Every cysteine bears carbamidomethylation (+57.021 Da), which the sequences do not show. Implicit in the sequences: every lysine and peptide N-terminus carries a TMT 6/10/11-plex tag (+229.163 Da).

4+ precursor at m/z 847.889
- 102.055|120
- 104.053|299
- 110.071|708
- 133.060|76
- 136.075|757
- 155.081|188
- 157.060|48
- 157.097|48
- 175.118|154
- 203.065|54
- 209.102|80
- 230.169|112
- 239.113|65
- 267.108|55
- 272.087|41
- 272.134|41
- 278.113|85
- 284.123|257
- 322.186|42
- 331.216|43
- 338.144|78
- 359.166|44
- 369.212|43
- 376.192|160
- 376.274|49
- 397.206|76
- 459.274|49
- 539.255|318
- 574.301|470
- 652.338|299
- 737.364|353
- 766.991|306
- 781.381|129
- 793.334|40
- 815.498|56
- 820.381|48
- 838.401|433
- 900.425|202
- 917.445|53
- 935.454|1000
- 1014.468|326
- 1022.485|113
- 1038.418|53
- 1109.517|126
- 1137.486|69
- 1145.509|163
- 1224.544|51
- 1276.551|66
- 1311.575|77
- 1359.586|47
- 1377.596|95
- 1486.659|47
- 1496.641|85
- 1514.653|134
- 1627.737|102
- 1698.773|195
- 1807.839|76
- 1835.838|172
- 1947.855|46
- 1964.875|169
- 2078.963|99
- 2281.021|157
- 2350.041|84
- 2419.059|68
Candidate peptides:
1. TQDYYNMMTHIAHELSDSSPGELYSNR	99%
PTMs: only the fixed ones
Monoisotopic mass: 3387.5339 Da
Bond coverage: 25 of 26
Protein match: Medium-chain acyl-CoA ligase ACSF2, mitochondrial (NEMVEDRAFT_v1g237955, A7RFX5)
Taxon: Nematostella vectensis
Order not shown by the fragments: S25-N26
Matched peaks:
- 102.055|120 = imm(E)
- 104.053|299 = imm(M)
- 110.071|708 = imm(H)
- 133.060|76 = none
- 136.075|757 = imm(Y)
- 155.081|188 = int. PG
- 157.060|48 = none
- 157.097|48 = none
- 175.118|154 = y1
- 203.065|54 = int. SD
- 209.102|80 = int. AH
- 230.169|112 = whole tag
- 239.113|65 = int. TH
- 267.108|55 = int. HE
- 272.087|41 = none
- 272.134|41 = y2-17
- 278.113|85 = int. YN
- 284.123|257 = int. PGE
- 322.186|42 = int. HIA
- 331.216|43 = b1
- 338.144|78 = int. AHE
- 359.166|44 = y3-17
- 369.212|43 = none
- 376.192|160 = y3
- 376.274|49 = none
- 397.206|76 = int. PGEL
- 459.274|49 = b2
- 539.255|318 = y4
- 574.301|470 = b3
- 652.338|299 = y5
- 737.364|353 = b4
- 766.991|306 = none
- 781.381|129 = y6
- 793.334|40 = none
- 815.498|56 = none
- 820.381|48 = none
- 838.401|433 = y7
- 900.425|202 = b5
- 917.445|53 = y8-18
- 935.454|1000 = y8
- 1014.468|326 = b6
- 1022.485|113 = y9
- 1038.418|53 = none
- 1109.517|126 = y10
- 1137.486|69 = none
- 1145.509|163 = b7
- 1224.544|51 = y11
- 1276.551|66 = b8
- 1311.575|77 = y12
- 1359.586|47 = b9-18
- 1377.596|95 = b9
- 1486.659|47 = a10
- 1496.641|85 = b10-18
- 1514.653|134 = b10
- 1627.737|102 = b11
- 1698.773|195 = b12
- 1807.839|76 = a13
- 1835.838|172 = b13
- 1947.855|46 = b14-17
- 1964.875|169 = b14
- 2078.963|99 = none
- 2281.021|157 = none
- 2350.041|84 = b18-17
- 2419.059|68 = none

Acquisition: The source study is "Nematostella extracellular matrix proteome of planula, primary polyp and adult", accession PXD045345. Sample: Nematostella vectensis. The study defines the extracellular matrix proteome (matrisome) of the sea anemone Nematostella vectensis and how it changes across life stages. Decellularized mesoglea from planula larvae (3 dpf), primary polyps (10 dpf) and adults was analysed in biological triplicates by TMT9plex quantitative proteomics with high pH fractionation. The sample: material: decellularized mesoglea (extracellular matrix). Proteins were proteolysed with trypsin. Instrument for these spectra: Q Exactive.